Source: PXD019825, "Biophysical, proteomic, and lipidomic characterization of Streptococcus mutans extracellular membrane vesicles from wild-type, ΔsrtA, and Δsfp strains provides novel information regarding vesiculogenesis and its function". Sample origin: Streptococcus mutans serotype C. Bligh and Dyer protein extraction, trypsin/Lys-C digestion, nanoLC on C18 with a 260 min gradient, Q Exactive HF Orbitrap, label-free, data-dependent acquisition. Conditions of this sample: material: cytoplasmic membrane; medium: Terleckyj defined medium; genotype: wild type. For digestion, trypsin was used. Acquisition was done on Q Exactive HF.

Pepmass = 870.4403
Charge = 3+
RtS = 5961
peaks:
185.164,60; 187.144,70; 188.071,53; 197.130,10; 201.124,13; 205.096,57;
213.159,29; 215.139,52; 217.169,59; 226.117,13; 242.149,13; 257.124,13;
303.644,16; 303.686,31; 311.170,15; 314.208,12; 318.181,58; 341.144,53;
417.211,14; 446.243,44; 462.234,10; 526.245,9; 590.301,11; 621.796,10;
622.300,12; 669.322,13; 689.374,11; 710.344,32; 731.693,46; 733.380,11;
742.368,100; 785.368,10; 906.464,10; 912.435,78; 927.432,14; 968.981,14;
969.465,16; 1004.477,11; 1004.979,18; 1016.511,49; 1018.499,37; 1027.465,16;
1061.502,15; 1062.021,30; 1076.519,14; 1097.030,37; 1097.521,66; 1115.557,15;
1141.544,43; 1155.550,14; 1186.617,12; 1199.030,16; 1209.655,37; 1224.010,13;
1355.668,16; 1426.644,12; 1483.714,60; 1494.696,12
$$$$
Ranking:
1. RAEQLYEGAHSIQPQDIANAVLW: secure
Modified residues: none
Chemical formula: C116H177N33O36
Calculated monoisotopic mass: 2608.3034 Da
Matched intensity: 34%
Bond coverage: 10 of 22
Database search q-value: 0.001
From protein: SDR family oxidoreductase (IGS65_003040, A0AAX1K411)
Cleavage: one end was not made by the enzyme
Order taken from the database: R1-A9, P14-D16, A18-A20
Peak annotations: y1 = 205.096; int(ANA) = 257.124; y2 = 318.181; int(PQD) = 341.144; b11²⁺ = 621.796; b11²⁺ 13C = 622.300; b13²⁺ = 742.368; b16²⁺ = 912.435; b17²⁺ = 968.981; b9 = 1018.499; b20²⁺ = 1097.030; b10 = 1155.550; b12 = 1355.668; b13 = 1483.714